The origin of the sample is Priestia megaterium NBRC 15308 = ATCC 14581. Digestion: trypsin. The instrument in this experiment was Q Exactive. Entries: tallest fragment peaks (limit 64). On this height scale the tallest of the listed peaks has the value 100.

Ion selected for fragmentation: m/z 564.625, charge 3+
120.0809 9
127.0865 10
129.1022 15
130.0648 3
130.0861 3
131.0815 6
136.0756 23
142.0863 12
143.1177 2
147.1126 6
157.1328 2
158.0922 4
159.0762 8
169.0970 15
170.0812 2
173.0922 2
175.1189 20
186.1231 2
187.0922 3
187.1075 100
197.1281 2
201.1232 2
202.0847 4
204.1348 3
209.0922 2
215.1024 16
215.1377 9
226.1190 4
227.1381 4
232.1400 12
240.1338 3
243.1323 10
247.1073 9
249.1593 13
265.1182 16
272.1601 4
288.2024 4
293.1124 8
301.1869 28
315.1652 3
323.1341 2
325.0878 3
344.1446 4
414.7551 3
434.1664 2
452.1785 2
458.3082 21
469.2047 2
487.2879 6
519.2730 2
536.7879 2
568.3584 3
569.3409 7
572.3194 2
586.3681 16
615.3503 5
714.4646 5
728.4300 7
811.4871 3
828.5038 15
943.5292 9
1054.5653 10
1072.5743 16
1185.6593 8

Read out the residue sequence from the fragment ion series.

The precursor ion (m/z 564.625, charge 3+) has a neutral mass of 1690.853 Da.

y series (read from the C-terminus; start 19.018, water plus a proton):
y1 175.1189: +156.1011 = R
y2 288.2024: +113.0835 = L/I
y4 458.3082: +170.1058 = possibly A + V, or G + L/I (order not shown)
y5 586.3681: +128.0599 = Q
y6 714.4646: +128.0965 = K
y7 828.5038: +114.0392 = N
y8 943.5292: +115.0254 = D
y9 1072.5743: +129.0451 = E
y10 1185.6593: +113.0850 = L/I
From the last y ion up to MH+: 506.20 = an unresolved gap

Stepping through the b ions from the N-terminus, beginning from a proton (1.007):
b2 215.1024: +214.0951 = possibly D + V (order not shown)
b3 344.1446: +129.0422 = E

From b 344.1446, y 1185.6593 and the neutral mass: 163.06 = Y

Reading, N- to C-terminus: [gap 214.0951]EYLEDNKQ[gap 170.1058]LR (unresolved stretches are given as masses). L stands for leucine or isoleucine, which have the same mass.

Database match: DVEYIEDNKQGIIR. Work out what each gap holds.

DV accounts for the 214.0951 gap (calc. 214.095).
GI accounts for the 170.1058 gap (calc. 170.106).
Whole peptide: calculated 1690.853 Da, measured 1690.853.

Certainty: near certain
Ion assignments: 187.1075: a2; 136.0756: imm. Y; 458.3082: y4; 175.1189: y1; 586.3681: y5; 215.1024: b2; 265.1182: int(EY-CO); 1072.5743: y9; 828.5038: y7; 1054.5653: y9-H2O; 243.1323: int(IE); 943.5292: y8; 215.1377: int(IE-CO); 1185.6593: y10; 293.1124: int(EY); 569.3409: y5-NH3; 714.4646: y6; 288.2024: y2; 158.0922: y1-NH3; 344.1446: b3; 414.7551: y7^2+; 536.7879: y9^2+